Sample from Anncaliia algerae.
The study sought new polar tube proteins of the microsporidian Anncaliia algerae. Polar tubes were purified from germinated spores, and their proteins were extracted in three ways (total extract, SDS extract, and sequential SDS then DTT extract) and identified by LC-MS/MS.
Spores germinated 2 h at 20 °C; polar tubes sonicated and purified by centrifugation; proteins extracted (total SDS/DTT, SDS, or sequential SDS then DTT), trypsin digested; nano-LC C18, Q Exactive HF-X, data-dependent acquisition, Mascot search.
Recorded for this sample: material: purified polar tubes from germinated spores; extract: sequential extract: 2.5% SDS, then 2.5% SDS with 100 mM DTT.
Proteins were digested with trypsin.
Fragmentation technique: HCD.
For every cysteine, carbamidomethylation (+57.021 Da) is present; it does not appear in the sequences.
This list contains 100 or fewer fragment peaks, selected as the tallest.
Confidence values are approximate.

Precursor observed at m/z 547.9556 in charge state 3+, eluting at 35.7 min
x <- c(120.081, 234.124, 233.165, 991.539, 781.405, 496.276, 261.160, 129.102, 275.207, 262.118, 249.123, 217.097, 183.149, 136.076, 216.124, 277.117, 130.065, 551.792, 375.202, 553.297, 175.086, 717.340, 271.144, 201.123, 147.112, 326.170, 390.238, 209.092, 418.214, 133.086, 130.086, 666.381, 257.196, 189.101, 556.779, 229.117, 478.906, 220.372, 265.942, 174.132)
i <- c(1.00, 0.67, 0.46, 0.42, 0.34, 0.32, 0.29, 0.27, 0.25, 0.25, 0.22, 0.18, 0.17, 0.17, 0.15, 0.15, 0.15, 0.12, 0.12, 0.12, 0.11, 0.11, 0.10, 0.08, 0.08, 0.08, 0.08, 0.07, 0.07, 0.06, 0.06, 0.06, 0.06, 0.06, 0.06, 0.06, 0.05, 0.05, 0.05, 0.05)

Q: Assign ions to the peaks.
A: y1 +K 147.112 | y2 +K 275.207 | y3 +D 390.238 | y4 +Y 553.297 | y5 +L 666.381 | y6 +D 781.405 | y8 +PI 991.539 | y8 2+ 496.276 | b2 +NF 262.118 | b3 +L 375.202 | y1-H2O 129.102 | y1-NH3 130.086 | y2-H2O 257.196 | y9-H2O 2+ 551.792 | a2 234.124 | int(ID-CO) 201.123 | int(ID) 229.117 | int(FL-CO) 233.165 | int(FE-CO) 249.123 | int(FL) 261.160 | int(FE) 277.117 | int(PID) 326.170 | int(PIDLYD) 717.340 | immonium F 120.081 | immonium Y 136.076

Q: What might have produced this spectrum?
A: NFLFEPIDLYDKK, near certain

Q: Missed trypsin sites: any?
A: Count: 1. Location: after K12.

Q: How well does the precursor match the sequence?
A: The error is 0.0 ppm, given a calculated m/z of 547.9556.